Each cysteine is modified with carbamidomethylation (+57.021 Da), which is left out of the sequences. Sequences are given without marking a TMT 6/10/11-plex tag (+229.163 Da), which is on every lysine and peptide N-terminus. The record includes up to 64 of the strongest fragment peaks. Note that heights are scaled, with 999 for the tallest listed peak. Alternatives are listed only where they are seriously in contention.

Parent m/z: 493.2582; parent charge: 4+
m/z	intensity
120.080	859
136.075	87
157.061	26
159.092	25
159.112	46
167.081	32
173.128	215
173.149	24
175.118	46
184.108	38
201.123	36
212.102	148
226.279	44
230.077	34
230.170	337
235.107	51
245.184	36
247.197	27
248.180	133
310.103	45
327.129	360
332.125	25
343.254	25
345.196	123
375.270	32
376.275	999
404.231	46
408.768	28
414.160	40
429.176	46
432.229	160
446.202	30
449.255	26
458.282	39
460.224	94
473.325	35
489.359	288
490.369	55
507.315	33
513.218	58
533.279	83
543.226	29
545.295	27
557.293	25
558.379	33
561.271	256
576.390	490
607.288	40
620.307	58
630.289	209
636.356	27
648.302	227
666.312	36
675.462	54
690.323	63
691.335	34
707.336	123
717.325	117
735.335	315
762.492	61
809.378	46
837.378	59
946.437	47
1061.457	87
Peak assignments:
y1 376.275
y2 489.359
y2^2+ 245.184
y3 576.390
y4 675.462
y5 762.492
b1 345.196
b2 432.229
b3 561.271
b4 648.302
b5 735.335
b7 946.437
b8 1061.457
y3-H2O 558.379
b4-H2O 630.289
b5-H2O 717.325
a2 404.231
a3 533.279
a4 620.307
a5 707.336
internal SL-CO 173.128
internal PN-CO 184.108
internal SL 201.123
internal PN 212.102
internal ND 230.077
internal FS 235.107
internal PND 327.129
internal SPND 414.160
Imm-F 120.080
tag ion 230.170
Proposed sequence: DSESSPNDFSVSLK
Estimated confidence: confident, 99%
Modified residues: only the fixed ones
Molecular formula: C79[13C]8H138N18[15N]2O31
Calculated monoisotopic mass: 1969.0046 Da
Error: -0.5 ppm
Explained intensity: 80%
Source protein: SH2/SH3 adapter protein NCK1 (NCK1, P16333)
Protein positions: 309-322
Precursor neutral mass: 1969.004 Da

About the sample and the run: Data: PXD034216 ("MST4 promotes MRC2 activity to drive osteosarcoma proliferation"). The origin of the sample is Homo sapiens. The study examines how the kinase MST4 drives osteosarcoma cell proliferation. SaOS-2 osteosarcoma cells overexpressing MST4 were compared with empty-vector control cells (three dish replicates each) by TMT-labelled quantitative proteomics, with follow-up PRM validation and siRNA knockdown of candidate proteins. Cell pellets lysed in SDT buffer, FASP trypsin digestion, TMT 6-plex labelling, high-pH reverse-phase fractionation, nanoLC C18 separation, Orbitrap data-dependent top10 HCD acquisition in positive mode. Conditions of this sample: strain: SaOS-2; material: osteosarcoma cells; tmt mix: MST4 overexpression and empty vector control, three replicates each. enzyme=trypsin. Instrument and fragmentation method: Orbitrap Fusion, HCD.